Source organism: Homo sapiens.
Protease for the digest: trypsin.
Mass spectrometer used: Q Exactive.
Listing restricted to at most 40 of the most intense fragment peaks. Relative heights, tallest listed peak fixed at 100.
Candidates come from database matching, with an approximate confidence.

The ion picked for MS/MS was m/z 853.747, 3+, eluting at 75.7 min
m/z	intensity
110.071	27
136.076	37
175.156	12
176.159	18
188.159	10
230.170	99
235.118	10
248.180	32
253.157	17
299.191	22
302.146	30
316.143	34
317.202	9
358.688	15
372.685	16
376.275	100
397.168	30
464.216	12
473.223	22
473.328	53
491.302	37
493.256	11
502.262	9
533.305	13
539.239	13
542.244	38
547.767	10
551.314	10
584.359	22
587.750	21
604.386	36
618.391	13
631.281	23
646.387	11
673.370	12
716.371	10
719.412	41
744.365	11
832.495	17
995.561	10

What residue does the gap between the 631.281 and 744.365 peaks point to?
The step is 113.084; leucine or isoleucine (L/I) has residue mass 113.084 and matches it.

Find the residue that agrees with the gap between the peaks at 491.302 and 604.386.
With a residue mass of 113.084, leucine or isoleucine (L/I) matches the gap of 113.084.

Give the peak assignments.
  376.275 y1 +K[TMT6plex]
  491.302 y2 +D
  604.386 y3 +L
  719.412 y4 +D
  832.495 y5 +L
  995.561 y6 +Y
  397.168 b1 +[TMT6plex]-S[Phospho]
  631.281 b3 +PH
  316.143 b3++
  744.365 b4 +I
  372.685 b4++
  473.223 b6++ +SN
  533.305 b3-H3PO4
  646.387 b4-H3PO4
  464.216 b6-H2O++
  547.767 b8-H3PO4++
  587.750 b8-H2O++
  716.371 a4
  235.118 internal-PH
  110.071 immonium H
  136.076 immonium Y
  230.170 intact tag

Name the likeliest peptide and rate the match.
[TMT6plex]-S[Phospho]PHISNC[Carbamidomethyl]SVASDYLDLDK[TMT6plex]
Certainty: confident, 99%

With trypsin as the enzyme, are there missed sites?
No missed cleavages.

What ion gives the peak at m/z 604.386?
Ion y3 is the peak at m/z 604.386: the last 3 residues (LDK), charge 1+.

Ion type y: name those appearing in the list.
y1, y2, y3, y4, y5 and y6.

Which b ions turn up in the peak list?
b1, b3, b4 and b6.